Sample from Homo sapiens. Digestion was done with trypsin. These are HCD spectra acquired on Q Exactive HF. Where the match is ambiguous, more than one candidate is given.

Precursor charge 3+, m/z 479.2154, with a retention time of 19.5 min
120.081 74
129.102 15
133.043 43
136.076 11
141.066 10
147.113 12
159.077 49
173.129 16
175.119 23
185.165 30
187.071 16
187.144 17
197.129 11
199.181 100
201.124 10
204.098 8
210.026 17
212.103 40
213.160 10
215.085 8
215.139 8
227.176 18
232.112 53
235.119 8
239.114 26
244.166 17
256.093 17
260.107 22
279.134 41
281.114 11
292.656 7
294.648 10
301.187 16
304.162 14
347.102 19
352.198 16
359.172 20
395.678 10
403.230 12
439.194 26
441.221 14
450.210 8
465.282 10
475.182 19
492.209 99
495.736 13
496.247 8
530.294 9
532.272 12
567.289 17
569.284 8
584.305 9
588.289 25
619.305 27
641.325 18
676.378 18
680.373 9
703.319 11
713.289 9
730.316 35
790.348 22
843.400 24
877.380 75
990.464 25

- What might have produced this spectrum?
  1. DAC[+57.0215]VISSDFHER, high

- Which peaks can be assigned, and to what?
  y(7) = 877.380, imm(F) = 120.081, a(2) = 159.077, imm(C(cam)) = 133.043, y(7) 2+ = 439.194, y(8) = 990.464, y(4) = 588.289, y(1) = 175.119, y(6) = 790.348, b(3) = 347.102, b(2) = 187.071, y(2) = 304.162, y(3) = 441.221, y(8) 2+ = 495.736, y(5) = 703.319, y(6) 2+ = 395.678, y(4) 2+ = 294.648

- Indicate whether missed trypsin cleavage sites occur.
  No site was missed.

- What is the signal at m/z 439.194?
  m/z 439.194: y(7) 2+, the last 7 residues (SSDFHER), charge 2+.